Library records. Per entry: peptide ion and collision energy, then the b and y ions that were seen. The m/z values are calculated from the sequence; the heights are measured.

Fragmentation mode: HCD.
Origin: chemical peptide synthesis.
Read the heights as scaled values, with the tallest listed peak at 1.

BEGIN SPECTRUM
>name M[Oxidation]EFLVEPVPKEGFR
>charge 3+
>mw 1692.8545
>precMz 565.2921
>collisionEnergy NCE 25
m/e & norm. int. & Ion \\
277.085 & 0.33 & b2 \\
367.203 & 0.39 & y6(2+) \\
424.154 & 0.31 & b3 \\
465.264 & 0.41 & y8(2+) \\
508.251 & 0.04 & y4 \\
529.785 & 0.24 & y9(2+) \\
537.238 & 0.07 & b4 \\
579.319 & 0.63 & y10(2+) \\
635.861 & 0.64 & y11(2+) \\
709.396 & 1.00 & y12(2+) \\
733.399 & 0.47 & y6 \\
765.349 & 0.14 & b6 \\
773.917 & 0.17 & y13(2+) \\
929.520 & 0.19 & y8 \\
961.470 & 0.03 & b8 \\
1058.563 & 0.06 & y9 \\
1157.631 & 0.03 & y10 \\
END SPECTRUM

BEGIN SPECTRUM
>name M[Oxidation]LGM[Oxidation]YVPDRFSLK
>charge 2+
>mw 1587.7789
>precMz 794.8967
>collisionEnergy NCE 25
m/e & norm. int. & Ion \\
147.113 & 0.22 & y1 \\
260.197 & 0.14 & y2 \\
261.127 & 0.21 & b2 \\
318.148 & 0.10 & b3 \\
347.229 & 0.05 & y3 \\
465.184 & 0.18 & b4 \\
628.247 & 0.14 & b5 \\
636.326 & 0.06 & y10(2+) \\
650.398 & 0.30 & y5 \\
664.837 & 0.23 & y11(2+) \\
721.379 & 0.10 & y12(2+) \\
721.844 & 0.05 & b12(2+) \\
727.315 & 0.36 & b6 \\
862.478 & 1.00 & y7 \\
939.395 & 0.11 & b8 \\
961.547 & 0.18 & y8 \\
1124.610 & 0.24 & y9 \\
1328.667 & 0.21 & y11 \\
1329.597 & 0.07 & b11 \\
1442.681 & 0.08 & b12 \\
END SPECTRUM

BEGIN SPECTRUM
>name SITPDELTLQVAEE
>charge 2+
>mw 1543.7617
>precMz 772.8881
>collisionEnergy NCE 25
m/e & norm. int. & Ion \\
148.060 & 1.00 & y1 \\
201.123 & 0.73 & b2 \\
277.103 & 0.97 & y2 \\
302.171 & 0.75 & b3 \\
348.140 & 0.71 & y3 \\
447.209 & 0.39 & y4 \\
575.267 & 0.39 & y5 \\
643.293 & 0.34 & b6 \\
688.351 & 0.29 & y6 \\
756.377 & 0.42 & b7 \\
789.399 & 0.24 & y7 \\
857.425 & 0.19 & b8 \\
970.509 & 0.20 & b9 \\
1098.568 & 0.49 & b10 \\
1197.636 & 0.41 & b11 \\
1243.605 & 0.15 & y11 \\
1268.673 & 0.25 & b12 \\
END SPECTRUM

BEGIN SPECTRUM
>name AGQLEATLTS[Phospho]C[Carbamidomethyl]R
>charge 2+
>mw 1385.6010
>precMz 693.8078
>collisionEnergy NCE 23
m/e & norm. int. & Ion \\
129.066 & 0.10 & b2 \\
175.119 & 0.15 & y1 \\
257.124 & 0.80 & b3 \\
335.150 & 0.14 & y2 \\
370.208 & 0.32 & b4 \\
499.251 & 0.42 & b5 \\
502.148 & 0.29 & y3 \\
565.749 & 0.12 & y9(2+) \\
570.288 & 0.41 & b6 \\
603.196 & 0.39 & y4 \\
629.779 & 0.14 & y10(2+) \\
671.336 & 0.35 & b7 \\
716.280 & 0.45 & y5 \\
784.420 & 0.25 & b8 \\
817.327 & 0.74 & y6 \\
885.468 & 0.17 & b9 \\
888.365 & 1.00 & y7 \\
1017.407 & 0.56 & y8 \\
1130.491 & 0.47 & y9 \\
END SPECTRUM

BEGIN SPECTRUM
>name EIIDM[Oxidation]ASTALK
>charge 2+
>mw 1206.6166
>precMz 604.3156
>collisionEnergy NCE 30
m/e & norm. int. & Ion \\
147.113 & 0.26 & y1 \\
243.134 & 0.48 & b2 \\
260.197 & 0.27 & y2 \\
331.234 & 0.09 & y3 \\
356.218 & 0.01 & b3 \\
369.197 & 0.05 & y7(2+) \\
426.710 & 0.12 & y8(2+) \\
432.282 & 0.09 & y4 \\
471.245 & 0.01 & b4 \\
483.252 & 0.28 & y9(2+) \\
519.314 & 0.24 & y5 \\
539.794 & 0.01 & y10(2+) \\
590.351 & 0.44 & y6 \\
689.317 & 0.02 & b6 \\
737.386 & 0.38 & y7 \\
852.413 & 1.00 & y8 \\
965.497 & 0.71 & y9 \\
1078.581 & 0.07 & y10 \\
END SPECTRUM

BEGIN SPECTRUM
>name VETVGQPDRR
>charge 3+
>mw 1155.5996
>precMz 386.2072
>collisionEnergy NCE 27
m/e & norm. int. & Ion \\
166.114 & 0.03 & y2(2+) \\
175.119 & 0.06 & y1 \\
229.118 & 0.13 & b2 \\
272.154 & 0.02 & y4(2+) \\
330.166 & 0.01 & b3 \\
331.220 & 0.17 & y2 \\
364.694 & 0.14 & y6(2+) \\
414.228 & 0.13 & y7(2+) \\
464.752 & 1.00 & y8(2+) \\
529.273 & 0.51 & y9(2+) \\
543.300 & 0.03 & y4 \\
711.367 & 0.06 & b7 \\
728.380 & 0.02 & y6 \\
END SPECTRUM

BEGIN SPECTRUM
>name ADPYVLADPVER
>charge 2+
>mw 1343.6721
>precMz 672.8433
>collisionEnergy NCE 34
m/e & norm. int. & Ion \\
175.119 & 0.17 & y1 \\
187.071 & 0.03 & b2 \\
284.124 & 0.11 & b3 \\
304.162 & 0.01 & y2 \\
447.187 & 0.10 & b4 \\
500.283 & 1.00 & y4 \\
546.256 & 0.10 & b5 \\
579.811 & 0.06 & y10(2+) \\
615.310 & 0.12 & y5 \\
659.340 & 0.05 & b6 \\
686.347 & 0.31 & y6 \\
799.431 & 0.57 & y7 \\
898.499 & 0.35 & y8 \\
1061.563 & 0.12 & y9 \\
1158.615 & 0.03 & y10 \\
END SPECTRUM